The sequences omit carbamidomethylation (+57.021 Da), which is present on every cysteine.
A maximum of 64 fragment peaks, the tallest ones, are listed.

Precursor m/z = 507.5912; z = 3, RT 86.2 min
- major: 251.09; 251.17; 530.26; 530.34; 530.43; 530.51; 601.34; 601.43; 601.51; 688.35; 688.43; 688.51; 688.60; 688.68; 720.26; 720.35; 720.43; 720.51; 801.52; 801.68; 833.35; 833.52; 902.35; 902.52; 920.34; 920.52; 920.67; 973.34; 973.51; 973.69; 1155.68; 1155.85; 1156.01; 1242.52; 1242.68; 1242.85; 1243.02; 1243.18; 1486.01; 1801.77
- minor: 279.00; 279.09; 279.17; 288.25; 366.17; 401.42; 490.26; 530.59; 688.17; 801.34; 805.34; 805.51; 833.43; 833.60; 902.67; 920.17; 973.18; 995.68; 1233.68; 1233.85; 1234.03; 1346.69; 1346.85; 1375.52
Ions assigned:
ion	m/z
y11	1242.85
y6	688.51
y4	530.43
y5	601.51
y10	1155.85
b7	833.52
b8	920.52
b6	720.35
y7	801.52
b8-H2O	902.52
a2	251.09
b11	1233.85
b12	1346.85
b2	279.09
y3	401.42
b3	366.17
y2	288.25
Possible peptides: {"DYSPEQISAEILR": "firm, 99%"}
Modifications: none; Elemental formula: C66H105N17O24; Calculated monoisotopic mass: 1519.7518 Da; Mass error: -0.0 ppm; Intensity explained: 34%; Bonds covered: 9 of 12; From protein: Chaperone protein DnaK (dnaK, Q6MT06); Protein positions: 85-97; Observed mass: 1519.752 Da; Order not fixed by the main ion series: D1-Y2, P4-Q6

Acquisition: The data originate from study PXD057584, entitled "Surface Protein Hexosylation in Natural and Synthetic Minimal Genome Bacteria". The study's record names Mycoplasmoides genitalium G37 and Mycoplasma mycoides subsp. capri str. GM12. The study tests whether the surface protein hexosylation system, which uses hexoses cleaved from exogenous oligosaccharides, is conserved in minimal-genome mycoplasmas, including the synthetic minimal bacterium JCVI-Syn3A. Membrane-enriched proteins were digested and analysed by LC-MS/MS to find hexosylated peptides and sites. Stationary-phase cells grown in SP4 with maltose, PBS-washed, osmotically lysed, membranes pelleted at 36,000 x g; Rapigest, reduction/alkylation, trypsin/Lys-C digest, C18 cleanup; nanoLC C18 on Orbitrap Velos Pro, top-18 CID DDA. Recorded for this sample: strain: JCVI-Syn3A; material: membrane-enriched cell fraction; genotype: synthetic minimal genome; medium: SP4 medium with 3 mg/mL maltose; time: stationary phase; extract: trypsin/Lys-C digest, C18 cleanup. Cleaved with trypsin. The mass spectrometer was LTQ Orbitrap Velos Pro. Expect fragment mass errors of up to 0.5 m/z.